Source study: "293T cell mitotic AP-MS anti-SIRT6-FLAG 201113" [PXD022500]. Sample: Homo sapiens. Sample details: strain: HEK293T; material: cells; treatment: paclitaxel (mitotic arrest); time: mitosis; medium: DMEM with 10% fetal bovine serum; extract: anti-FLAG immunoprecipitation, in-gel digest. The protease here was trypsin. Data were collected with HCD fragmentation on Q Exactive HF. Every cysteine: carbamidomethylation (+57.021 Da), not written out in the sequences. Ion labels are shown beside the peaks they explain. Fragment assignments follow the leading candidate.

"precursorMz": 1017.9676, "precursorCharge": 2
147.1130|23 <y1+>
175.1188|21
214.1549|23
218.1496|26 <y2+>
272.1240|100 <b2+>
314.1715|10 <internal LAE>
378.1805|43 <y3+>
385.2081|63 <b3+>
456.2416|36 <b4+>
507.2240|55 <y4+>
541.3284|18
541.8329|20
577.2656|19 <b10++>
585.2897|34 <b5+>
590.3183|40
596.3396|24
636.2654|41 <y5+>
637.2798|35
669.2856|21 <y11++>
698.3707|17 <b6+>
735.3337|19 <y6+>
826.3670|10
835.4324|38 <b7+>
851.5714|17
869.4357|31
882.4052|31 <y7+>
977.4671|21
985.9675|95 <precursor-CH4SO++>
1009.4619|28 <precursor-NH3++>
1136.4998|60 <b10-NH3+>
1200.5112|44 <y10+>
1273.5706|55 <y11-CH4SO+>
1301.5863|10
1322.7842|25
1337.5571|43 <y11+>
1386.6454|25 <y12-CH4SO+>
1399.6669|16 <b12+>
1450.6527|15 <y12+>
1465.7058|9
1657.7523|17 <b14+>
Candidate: [Formyl]-DKLAELHGNM[Oxidation]FVEECAK, probability 75%; DK[Formyl]LAELHGNM[Oxidation]FVEECAK, probability 15%
The doubt is over which residue is modified.
Protein: NAD-dependent protein deacylase sirtuin-6 (SIRT6, Q8N6T7)
Location: 127-143
Neutral mass: 2033.921 Da